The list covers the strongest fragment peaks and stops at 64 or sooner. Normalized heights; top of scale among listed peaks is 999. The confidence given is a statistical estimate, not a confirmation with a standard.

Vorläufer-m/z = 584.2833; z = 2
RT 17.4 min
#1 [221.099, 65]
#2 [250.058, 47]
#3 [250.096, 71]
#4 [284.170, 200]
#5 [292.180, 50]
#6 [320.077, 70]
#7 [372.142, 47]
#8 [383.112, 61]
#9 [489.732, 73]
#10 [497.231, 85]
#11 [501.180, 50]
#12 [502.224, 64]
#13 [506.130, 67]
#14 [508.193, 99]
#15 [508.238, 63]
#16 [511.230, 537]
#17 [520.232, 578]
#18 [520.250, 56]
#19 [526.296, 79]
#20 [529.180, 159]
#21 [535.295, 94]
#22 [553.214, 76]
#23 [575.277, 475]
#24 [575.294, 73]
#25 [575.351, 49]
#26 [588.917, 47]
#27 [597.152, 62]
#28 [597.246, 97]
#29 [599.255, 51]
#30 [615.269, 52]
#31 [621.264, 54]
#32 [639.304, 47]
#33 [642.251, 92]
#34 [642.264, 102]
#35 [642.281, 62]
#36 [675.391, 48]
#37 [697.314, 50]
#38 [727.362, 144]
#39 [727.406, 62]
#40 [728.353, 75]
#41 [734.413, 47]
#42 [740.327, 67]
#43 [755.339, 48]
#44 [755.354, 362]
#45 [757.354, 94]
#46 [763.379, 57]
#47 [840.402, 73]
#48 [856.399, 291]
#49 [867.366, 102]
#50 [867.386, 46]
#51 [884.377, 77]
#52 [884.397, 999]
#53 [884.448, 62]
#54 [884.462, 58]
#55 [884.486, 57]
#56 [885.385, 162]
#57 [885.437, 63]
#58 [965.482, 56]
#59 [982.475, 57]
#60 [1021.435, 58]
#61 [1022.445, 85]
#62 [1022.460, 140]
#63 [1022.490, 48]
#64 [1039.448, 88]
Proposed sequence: RY[+79.9663]ELLEHK
Probability: 0.98
Other candidates: none
PTMs: phosphorylation on Y2
Elemental formula: C49H79N14O17P
Intensity explained: 50%
Bond coverage: 5 of 7
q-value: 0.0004
Protein: Tyrosine-protein kinase BAZ1B (BAZ1B, Q9UIG0)
Location: 525-532
Taxon: Homo sapiens
Fragment annotation: 284.170 [y2+], 372.142 [a2+], 383.112 [b2-NH3+], 497.231 [y7-H2O++], 501.180 [a3+], 502.224 [b7-H2O++], 511.230 [b7++], 526.296 [y4+], 529.180 [b3+], 535.295 [precursor-H3PO4++], 575.277 [precursor-H2O++], 642.264 [b4+], 755.354 [b5+], 856.399 [a6+], 867.366 [b6-NH3+], 884.397 [b6+], 1021.435 [b7+]

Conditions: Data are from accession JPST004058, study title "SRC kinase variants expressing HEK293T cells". Sample species: Homo sapiens. Sample conditions: strain: HEK293T; material: cell lysate; extract: TiO2 phosphopeptide enrichment. The proteins were cleaved with trypsin.